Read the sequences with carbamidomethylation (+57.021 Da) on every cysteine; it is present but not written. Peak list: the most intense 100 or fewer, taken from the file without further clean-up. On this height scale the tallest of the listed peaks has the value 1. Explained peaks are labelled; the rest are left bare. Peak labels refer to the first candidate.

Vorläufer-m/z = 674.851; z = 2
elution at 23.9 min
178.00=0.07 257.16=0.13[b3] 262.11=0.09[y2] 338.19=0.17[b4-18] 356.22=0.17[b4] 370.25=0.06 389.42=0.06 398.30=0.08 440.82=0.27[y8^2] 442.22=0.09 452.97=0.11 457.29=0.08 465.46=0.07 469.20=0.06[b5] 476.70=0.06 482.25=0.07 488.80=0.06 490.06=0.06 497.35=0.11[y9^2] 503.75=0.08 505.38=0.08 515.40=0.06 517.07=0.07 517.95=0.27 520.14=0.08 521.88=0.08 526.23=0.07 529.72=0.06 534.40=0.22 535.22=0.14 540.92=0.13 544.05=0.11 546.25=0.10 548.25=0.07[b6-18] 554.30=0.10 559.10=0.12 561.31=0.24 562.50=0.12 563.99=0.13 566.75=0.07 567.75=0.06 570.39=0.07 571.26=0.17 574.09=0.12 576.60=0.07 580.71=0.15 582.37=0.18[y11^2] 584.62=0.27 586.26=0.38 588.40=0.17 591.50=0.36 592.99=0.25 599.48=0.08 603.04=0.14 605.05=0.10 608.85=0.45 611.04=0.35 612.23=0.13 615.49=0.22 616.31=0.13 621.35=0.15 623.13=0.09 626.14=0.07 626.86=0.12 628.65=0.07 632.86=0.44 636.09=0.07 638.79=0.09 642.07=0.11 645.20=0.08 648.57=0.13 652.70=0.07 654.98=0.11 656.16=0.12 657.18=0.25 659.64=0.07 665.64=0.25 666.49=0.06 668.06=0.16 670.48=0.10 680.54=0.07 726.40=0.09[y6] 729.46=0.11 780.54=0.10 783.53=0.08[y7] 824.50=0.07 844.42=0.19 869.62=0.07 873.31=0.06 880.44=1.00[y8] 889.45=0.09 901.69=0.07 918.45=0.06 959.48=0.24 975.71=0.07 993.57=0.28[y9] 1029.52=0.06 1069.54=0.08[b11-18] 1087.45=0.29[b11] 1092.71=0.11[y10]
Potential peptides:
* ANAVLPGPHETSR (very high, 98%)
Modifications: none | Neutral mass: 1347.687 Da | Residues whose order the peaks leave open: A1-N2, P8-T11, S12-R13

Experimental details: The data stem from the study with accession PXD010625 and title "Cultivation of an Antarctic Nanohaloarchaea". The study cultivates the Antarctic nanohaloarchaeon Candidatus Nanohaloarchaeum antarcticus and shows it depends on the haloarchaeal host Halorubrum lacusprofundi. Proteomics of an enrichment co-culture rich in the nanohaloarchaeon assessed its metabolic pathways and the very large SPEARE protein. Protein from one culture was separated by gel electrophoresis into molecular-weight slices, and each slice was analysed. Recorded for this sample: run type: fraction series; organism: Candidatus Nanohaloarchaeum antarcticus with Halorubrum lacusprofundi (enrichment co-culture); material: cells (whole cell protein extract); extract: SDS-PAGE gel slice, in-gel trypsin digest; fraction: gel slice above 315 kDa. Peptides were produced with trypsin as the protease. Which instrument? Orbitrap Fusion Lumos. MS2 resolution: low (0.5 m/z tolerance).